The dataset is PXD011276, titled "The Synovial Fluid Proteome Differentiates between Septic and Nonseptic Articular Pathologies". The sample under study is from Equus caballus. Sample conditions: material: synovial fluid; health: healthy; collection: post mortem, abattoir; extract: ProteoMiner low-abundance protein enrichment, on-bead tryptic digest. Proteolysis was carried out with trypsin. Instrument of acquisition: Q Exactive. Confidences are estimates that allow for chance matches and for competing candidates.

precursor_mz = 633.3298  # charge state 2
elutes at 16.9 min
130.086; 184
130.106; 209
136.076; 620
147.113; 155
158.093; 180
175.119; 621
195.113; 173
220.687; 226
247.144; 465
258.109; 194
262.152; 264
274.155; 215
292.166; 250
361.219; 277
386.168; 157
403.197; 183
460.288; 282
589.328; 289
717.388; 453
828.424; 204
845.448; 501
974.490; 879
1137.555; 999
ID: KYEQQEVVSR
Probability correct: 99%
Not ruled out: n/a
Chemical formula: C54H88N16O19; Calculated monoisotopic mass: 1264.6412 Da; Source protein: Drebrin-like protein (DBNL, A0A5F5PJ10); Protein positions: 373-382; Organism: Equus caballus; Residues the ladder does not order: none
Labelled peaks: 175.119 y(1)+, 262.152 y(2)+, 361.219 y(3)+, 460.288 y(4)+, 589.328 y(5)+, 717.388 y(6)+, 845.448 y(7)+, 974.490 y(8)+, 1137.555 y(9)+, 292.166 b(2)+, 158.093 y(1)-NH3+, 828.424 y(7)-NH3+, 274.155 b(2)-H2O+, 403.197 b(3)-H2O+, 258.109 EQ internal, 386.168 EQQ internal, 136.076 imm(Y)